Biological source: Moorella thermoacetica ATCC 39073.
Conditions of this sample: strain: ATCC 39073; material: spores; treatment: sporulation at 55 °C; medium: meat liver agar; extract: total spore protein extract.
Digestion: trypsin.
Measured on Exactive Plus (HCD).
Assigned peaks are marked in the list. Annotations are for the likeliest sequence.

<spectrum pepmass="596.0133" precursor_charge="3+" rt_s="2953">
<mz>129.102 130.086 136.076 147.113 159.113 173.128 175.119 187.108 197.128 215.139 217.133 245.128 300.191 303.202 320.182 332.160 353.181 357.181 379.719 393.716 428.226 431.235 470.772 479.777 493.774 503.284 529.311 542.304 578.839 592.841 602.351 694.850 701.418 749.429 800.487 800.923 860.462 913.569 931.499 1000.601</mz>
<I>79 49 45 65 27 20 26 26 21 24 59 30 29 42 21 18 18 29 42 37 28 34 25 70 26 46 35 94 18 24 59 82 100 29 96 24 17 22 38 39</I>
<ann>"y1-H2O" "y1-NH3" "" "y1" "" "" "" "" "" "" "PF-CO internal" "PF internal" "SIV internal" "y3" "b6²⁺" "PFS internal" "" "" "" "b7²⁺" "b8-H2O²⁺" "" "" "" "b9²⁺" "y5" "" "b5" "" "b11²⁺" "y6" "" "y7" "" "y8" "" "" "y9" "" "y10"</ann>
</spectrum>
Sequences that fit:
1. RAEGKPFSIVVVAEGVK - firm
Modifications: none
Molecular formula: C81H136N22O23
Calculated monoisotopic mass: 1785.0149 Da
Backbone bonds with an ion: 10 of 16
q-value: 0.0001
Order not fixed by the main ion series: R1-K5, A13-E14, G15-V16